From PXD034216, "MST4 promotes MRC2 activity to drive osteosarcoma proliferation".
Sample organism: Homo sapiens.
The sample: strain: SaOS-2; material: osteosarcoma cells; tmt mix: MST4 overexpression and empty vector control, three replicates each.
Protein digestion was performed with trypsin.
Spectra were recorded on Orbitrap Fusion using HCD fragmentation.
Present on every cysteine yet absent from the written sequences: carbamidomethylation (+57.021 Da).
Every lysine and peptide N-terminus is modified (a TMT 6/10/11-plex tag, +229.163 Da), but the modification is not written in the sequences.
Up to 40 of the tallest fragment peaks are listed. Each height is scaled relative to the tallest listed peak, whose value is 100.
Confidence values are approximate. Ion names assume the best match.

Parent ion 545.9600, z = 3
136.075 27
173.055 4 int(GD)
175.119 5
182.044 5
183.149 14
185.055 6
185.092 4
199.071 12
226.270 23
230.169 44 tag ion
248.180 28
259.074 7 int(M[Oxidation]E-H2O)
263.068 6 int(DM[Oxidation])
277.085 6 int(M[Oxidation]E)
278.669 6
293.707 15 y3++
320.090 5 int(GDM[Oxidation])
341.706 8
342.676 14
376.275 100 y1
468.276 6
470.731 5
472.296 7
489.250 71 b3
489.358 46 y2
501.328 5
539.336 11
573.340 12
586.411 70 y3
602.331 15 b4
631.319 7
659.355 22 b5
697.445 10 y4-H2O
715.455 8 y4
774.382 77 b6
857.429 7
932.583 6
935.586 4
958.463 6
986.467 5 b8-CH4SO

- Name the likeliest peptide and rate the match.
  SGDLGDM[Oxidation]EPLK
Probability: 99%

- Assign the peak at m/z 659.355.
  At m/z 659.355 the ion is b5, which denotes the first 5 residues (SGDLG), charge 1+.

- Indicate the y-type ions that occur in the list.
  y1, y2, y3 and y4.

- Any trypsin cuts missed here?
  No.